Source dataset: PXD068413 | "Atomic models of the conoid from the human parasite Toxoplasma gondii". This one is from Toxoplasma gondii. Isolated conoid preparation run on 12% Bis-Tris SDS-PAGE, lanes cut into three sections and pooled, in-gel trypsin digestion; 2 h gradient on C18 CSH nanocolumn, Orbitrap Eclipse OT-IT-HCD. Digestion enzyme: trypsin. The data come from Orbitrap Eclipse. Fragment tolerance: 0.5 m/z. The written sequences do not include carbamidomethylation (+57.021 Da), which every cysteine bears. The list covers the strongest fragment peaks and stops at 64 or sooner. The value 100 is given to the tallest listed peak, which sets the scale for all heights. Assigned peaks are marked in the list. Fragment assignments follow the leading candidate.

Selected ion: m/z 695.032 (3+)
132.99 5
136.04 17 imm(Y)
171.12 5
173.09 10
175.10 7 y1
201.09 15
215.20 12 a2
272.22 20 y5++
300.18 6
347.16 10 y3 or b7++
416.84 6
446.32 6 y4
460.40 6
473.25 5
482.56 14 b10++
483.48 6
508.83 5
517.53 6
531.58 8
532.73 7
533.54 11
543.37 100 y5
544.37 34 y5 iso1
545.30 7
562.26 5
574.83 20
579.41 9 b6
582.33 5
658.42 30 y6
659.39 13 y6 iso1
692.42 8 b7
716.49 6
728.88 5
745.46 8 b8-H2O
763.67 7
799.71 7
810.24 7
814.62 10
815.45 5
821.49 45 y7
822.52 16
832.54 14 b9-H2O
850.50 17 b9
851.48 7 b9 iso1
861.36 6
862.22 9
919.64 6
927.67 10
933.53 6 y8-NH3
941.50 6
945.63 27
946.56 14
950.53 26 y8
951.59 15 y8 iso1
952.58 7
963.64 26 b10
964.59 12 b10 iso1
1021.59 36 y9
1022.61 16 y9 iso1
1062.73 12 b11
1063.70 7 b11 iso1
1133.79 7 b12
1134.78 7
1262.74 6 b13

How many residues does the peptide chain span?
20 residues long.

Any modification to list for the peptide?
Negative.

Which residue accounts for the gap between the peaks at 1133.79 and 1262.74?
The residue mass of glutamate (E) is 129.04, which matches the gap of 128.95.

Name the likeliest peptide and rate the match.
ELAAGHIASLVAEYDPVATR
Confidence: 0.99

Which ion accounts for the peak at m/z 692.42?
You are looking at b7 at m/z 692.42, which corresponds to the first 7 residues (ELAAGHI), charge 1+.

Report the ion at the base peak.
The annotation at m/z 543.37 is y5, which stands for the last 5 residues (PVATR), charge 1+.

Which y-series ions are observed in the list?
y1, y4, y5, y6, y7, y8 and y9.